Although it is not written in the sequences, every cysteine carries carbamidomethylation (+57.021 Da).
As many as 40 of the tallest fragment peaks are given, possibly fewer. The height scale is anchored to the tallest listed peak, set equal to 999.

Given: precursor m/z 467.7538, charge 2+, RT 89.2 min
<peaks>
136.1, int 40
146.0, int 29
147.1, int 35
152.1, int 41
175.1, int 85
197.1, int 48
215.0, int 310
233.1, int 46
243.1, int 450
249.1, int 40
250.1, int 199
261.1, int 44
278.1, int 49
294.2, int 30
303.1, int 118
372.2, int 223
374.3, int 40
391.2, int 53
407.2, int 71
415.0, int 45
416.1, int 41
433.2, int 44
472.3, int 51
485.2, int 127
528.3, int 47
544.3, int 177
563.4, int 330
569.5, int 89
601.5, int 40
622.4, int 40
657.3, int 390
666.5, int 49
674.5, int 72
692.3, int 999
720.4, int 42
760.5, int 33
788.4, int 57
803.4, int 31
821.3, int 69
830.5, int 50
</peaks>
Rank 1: LEELFQR - 99%
PTMs: none | Chemical formula: C42H67N11O13 | Mass error: +1.1 ppm | Cleavages seen: 6 of 6 | Precursor neutral mass: 933.493 Da | Order not fixed by the main ion series: none
Assignments:
* 175.1 = y1
* 215.0 = a2
* 243.1 = b2
* 303.1 = y2
* 372.2 = b3
* 433.2 = y3-NH3
* 485.2 = b4
* 563.4 = y4
* 692.3 = y5
* 760.5 = b6
* 803.4 = y6-H2O
* 821.3 = y6

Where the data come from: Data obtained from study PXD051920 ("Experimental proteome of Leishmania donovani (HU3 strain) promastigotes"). The sample was obtained from Leishmania donovani. Cleaved with trypsin. Acquisition instrument: LTQ Orbitrap Velos. Fragment m/z values are accurate only to about 0.5.